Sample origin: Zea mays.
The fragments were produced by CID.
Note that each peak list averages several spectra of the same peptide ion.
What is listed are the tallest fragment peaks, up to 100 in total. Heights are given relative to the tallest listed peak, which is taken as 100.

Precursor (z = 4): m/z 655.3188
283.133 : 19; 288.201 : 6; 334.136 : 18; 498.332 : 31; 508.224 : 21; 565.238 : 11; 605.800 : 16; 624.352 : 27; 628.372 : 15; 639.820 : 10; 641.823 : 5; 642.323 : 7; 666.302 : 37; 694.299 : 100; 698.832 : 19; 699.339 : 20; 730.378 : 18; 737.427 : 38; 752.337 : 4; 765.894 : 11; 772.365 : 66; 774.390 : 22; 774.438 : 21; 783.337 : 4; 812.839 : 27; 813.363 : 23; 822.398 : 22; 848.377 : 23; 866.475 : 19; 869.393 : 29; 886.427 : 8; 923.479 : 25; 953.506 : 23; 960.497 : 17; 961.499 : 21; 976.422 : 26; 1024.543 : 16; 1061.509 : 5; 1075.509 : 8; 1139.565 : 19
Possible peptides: {"SHPWWPGQVFDAADASEIALQHR": "99%"}
Elemental formula: C119H168N34O34
Bond coverage: 13 of 22
Annotated peaks: b5+ (694.299), y14++ (772.365), y6+ (737.427), a5+ (666.302), y5+ (624.352), b8+ (976.422), b7+ (848.377), y8+ (953.506), b4+ (508.224), y13++ iso1 (699.339), y13++ (698.832), internal PGQ (283.133), y7+ (866.475), y10+ (1139.565), internal FDA (334.136), y9+ (1024.543), y11++ (605.800), b9+ (1075.509), y18+++ (642.323), internal PWWPGQ (752.337)